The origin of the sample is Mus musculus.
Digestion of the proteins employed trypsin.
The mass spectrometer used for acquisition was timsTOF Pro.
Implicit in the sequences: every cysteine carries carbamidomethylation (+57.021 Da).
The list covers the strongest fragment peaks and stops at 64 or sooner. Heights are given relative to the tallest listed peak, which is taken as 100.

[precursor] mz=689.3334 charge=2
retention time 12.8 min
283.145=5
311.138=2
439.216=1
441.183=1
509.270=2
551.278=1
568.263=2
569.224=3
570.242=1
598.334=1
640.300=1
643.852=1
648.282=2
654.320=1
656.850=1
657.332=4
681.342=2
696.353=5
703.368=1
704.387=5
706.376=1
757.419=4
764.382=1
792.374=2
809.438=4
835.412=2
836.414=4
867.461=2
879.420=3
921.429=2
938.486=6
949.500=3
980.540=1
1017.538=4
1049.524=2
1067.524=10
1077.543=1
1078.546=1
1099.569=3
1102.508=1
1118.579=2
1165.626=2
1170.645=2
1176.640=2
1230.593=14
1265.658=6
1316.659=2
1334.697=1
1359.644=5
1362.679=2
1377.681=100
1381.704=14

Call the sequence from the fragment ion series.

With m/z 689.3334 and charge 2+, the precursor has a neutral mass of 1376.652 Da.

For the y series, read from the C-terminus and start from water plus a proton (19.018):
y ion 439.216: +420.198 = residues not identified by this step
y ion 568.263: +129.047 = E
y ion 696.353: +128.090 = K
y ion 809.438: +113.085 = L/I
y ion 938.486: +129.048 = E
y ion 1067.524: +129.038 = E
y ion 1230.593: +163.069 = Y
Delta mass, final y ion to intact peptide (MH+): 147.07 = F

In the b series, reading runs from the N-terminus and begins at a proton (1.007):
b2 311.138: +310.131 = a gap consistent with F + Y
b4 569.224: +258.086 = maybe E + E
b ion 1102.508: +533.284 = residues not identified by this step
From the last b ion up to MH+ less water: 257.14 = a gap consistent with E + K, or R + T

Between the cleavages of b 1102.508 and y 439.216, by the precursor mass: 163.06 = Y

These singly charged ions give only part of the sequence: FYEELKEY{257.14}. Any L could be I.

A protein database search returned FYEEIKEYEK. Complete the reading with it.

EK accounts for the 257.14 gap (calc. 257.138).
The peptide's calculated mass is 1376.650 Da.

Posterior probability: 99%
Marked peaks:
1230.59 → y9
1067.52 → y8
938.49 → y7
696.35 → y5
283.15 → a2
809.44 → y6
569.22 → b4
921.43 → b7-H2O
311.14 → b2
568.26 → y4
1049.52 → y8-H2O
439.22 → y3
1102.51 → b8